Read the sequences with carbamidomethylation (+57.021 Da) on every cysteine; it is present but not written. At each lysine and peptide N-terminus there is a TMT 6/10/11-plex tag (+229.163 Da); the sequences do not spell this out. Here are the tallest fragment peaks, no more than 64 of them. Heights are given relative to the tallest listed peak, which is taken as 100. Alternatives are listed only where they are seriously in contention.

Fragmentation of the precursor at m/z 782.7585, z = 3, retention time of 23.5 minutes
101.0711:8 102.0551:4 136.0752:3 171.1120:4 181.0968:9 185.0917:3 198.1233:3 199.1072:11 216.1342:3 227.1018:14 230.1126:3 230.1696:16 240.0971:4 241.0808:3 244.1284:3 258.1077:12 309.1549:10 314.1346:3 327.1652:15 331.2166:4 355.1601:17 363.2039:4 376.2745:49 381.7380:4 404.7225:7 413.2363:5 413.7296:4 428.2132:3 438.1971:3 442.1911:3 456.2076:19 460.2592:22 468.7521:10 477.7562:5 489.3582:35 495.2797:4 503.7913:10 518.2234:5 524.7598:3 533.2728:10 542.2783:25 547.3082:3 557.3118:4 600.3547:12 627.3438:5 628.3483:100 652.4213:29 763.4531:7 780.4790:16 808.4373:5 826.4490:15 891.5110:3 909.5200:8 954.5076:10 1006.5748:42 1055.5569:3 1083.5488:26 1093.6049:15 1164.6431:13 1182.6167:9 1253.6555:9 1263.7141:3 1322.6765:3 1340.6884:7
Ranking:
1. TEPAPTQEVASPEQYIK (prob. 99%)
Mods: only the fixed ones
Error: +0.7 ppm
Share of listed intensity explained: 87%
Cleavages seen: 15 of 16
Source protein: Eukaryotic translation initiation factor 4E (EIF4E, A0A8V0XMZ0)
Measured neutral mass: 2345.254 Da
Peak labels:
m/z 376.2745: y_1
m/z 489.3582: y_2
m/z 652.4213: y_3
m/z 780.4790: y_4
m/z 909.5200: y_5
m/z 1006.5748: y_6
m/z 503.7913: y_6(2+)
m/z 1093.6049: y_7
m/z 547.3082: y_7(2+)
m/z 1164.6431: y_8
m/z 1263.7141: y_9
m/z 331.2166: b_1
m/z 460.2592: b_2
m/z 557.3118: b_3
m/z 628.3483: b_4
m/z 826.4490: b_6
m/z 954.5076: b_7
m/z 1083.5488: b_8
m/z 1182.6167: b_9
m/z 1253.6555: b_10
m/z 1340.6884: b_11
m/z 763.4531: y_4-NH3
m/z 891.5110: y_5-H2O
m/z 495.2797: y_6-NH3(2+)
m/z 808.4373: b_6-H2O
m/z 1322.6765: b_11-H2O
m/z 600.3547: a_4
m/z 1055.5569: a_8
m/z 171.1120: internal-VA
m/z 181.0968: internal-PT-H2O
m/z 185.0917: internal-SP
m/z 199.1072: internal-PT
m/z 227.1018: internal-EP
m/z 230.1126: internal-TQ
m/z 240.0971: internal-QE-H2O
m/z 258.1077: internal-QE
m/z 309.1549: internal-PTQ-H2O
m/z 314.1346: internal-SPE
m/z 327.1652: internal-PTQ
m/z 355.1601: internal-PEQ
m/z 428.2132: internal-QEVA
m/z 442.1911: internal-SPEQ
m/z 456.2076: internal-PTQE
m/z 518.2234: internal-PEQY
m/z 101.0711: Imm-Q
m/z 102.0551: Imm-E
m/z 136.0752: Imm-Y
m/z 230.1696: intact tag

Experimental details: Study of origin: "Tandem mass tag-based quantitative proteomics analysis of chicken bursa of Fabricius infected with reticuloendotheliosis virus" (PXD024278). The sample was taken from Gallus gallus. The study examines how reticuloendotheliosis virus infection changes the proteome of the chicken bursa of Fabricius over time. Uninfected control chickens were compared with chickens 7, 14, 21 and 28 days after intraperitoneal infection, three chickens per group, using TMT labelling with all groups pooled in each multiplexed set. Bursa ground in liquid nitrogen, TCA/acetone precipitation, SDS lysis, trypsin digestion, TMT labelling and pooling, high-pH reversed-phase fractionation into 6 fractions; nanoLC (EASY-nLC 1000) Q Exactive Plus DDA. Enzyme: trypsin. Fragmentation was carried out by HCD, with Q Exactive Plus as the instrument.